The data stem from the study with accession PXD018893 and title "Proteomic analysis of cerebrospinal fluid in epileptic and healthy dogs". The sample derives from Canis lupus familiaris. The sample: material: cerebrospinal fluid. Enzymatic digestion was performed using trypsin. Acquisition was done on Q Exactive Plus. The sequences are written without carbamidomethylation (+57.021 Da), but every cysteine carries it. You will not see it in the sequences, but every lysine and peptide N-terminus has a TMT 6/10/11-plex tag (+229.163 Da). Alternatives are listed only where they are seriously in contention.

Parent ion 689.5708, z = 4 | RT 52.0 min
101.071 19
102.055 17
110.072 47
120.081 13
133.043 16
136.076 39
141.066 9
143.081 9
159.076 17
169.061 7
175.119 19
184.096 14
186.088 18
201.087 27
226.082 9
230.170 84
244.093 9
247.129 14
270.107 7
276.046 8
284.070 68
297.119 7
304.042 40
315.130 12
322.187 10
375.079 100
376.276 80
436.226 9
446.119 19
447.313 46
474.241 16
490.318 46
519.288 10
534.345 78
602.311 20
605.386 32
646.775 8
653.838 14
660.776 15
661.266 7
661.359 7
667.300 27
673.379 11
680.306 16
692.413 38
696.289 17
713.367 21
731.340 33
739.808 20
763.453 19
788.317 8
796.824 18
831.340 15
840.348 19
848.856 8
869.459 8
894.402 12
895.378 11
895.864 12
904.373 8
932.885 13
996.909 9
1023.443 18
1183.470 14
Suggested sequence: EDAGEYECHASNSQGQASASAK [very strong]
PTMs: only the fixed ones | Mass error: -0.6 ppm | Explained intensity: 58% | Bonds covered: 18 of 21 | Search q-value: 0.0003 | Taxon: Canis lupus | Measured neutral mass: 2754.254 Da | Order not shown by the fragments: E1-D2, A3-E5
Annotated peaks:
101.071 19 Q immonium
102.055 17 E immonium
110.072 47 H immonium
120.081 13 n/a
133.043 16 C(cam) immonium
136.076 39 Y immonium
141.066 9 int AS-H2O
143.081 9 n/a
159.076 17 int AS
169.061 7 n/a
175.119 19 n/a
184.096 14 n/a
186.088 18 int QG
201.087 27 n/a
226.082 9 n/a
230.170 84 whole tag
244.093 9 int DAG
247.129 14 n/a
270.107 7 n/a
276.046 8 n/a
284.070 68 n/a
297.119 7 n/a
304.042 40 n/a
315.130 12 n/a
322.187 10 n/a
375.079 100 n/a
376.276 80 y(1)
436.226 9 n/a
446.119 19 n/a
447.313 46 y(2)
474.241 16 b(2)
490.318 46 n/a
519.288 10 n/a
534.345 78 y(3)
602.311 20 n/a
605.386 32 y(4)
646.775 8 n/a
653.838 14 n/a
660.776 15 b(9)++
661.266 7 n/a
661.359 7 n/a
667.300 27 n/a
673.379 11 n/a
680.306 16 n/a
692.413 38 y(5)
696.289 17 b(10)++
713.367 21 n/a
731.340 33 b(5)
739.808 20 b(11)++
763.453 19 y(6)
788.317 8 b(12)-NH3++
796.824 18 b(12)++
831.340 15 b(13)-H2O++
840.348 19 b(13)++
848.856 8 n/a
869.459 8 n/a
894.402 12 b(6)
895.378 11 b(14)-H2O++
895.864 12 b(14)-NH3++
904.373 8 b(14)++
932.885 13 b(15)++
996.909 9 b(16)++
1023.443 18 b(7)
1183.470 14 b(8)